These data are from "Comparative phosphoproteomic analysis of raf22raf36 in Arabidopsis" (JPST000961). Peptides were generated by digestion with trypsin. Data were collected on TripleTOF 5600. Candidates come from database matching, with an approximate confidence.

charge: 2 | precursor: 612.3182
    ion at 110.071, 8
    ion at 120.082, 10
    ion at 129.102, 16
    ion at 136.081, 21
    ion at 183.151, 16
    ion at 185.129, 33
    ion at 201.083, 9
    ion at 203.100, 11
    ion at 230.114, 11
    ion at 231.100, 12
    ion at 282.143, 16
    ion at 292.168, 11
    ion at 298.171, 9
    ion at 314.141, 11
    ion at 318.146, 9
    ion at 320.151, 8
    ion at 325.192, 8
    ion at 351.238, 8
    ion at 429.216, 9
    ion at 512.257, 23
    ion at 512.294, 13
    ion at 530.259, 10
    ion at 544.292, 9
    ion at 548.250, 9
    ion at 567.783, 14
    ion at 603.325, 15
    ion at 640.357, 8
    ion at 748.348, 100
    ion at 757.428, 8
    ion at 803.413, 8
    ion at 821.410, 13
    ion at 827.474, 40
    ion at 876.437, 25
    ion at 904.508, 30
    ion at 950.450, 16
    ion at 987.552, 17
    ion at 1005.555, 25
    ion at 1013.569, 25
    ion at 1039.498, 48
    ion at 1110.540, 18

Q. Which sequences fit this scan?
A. IAYKPPSFTEA [0.99]

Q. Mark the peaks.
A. 120.082 Imm-F; 185.129 b2; 201.083 y2-H2O; 231.100 internal TE; 282.143 internal PPS; 292.168 internal YK; 320.151 y3; 429.216 internal PPSF; 530.259 internal PPSFT; 603.325 prec-H2O++; 748.348 y7; 757.428 b7; 876.437 y8; 904.508 b8; 1005.555 b9; 1039.498 y9; 1110.540 y10

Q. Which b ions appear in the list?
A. b2, b7, b8 and b9.

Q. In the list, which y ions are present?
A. y3, y7, y8, y9 and y10.

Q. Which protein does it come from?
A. Ribulose bisphosphate carboxylase small subunit 2B, chloroplastic (RBCS-2B, P10797), residues 171 to 181 (not unique: other genes encoding it, 3).

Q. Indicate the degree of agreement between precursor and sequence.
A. Theory gives m/z 612.3190; the error is then -1.3 ppm.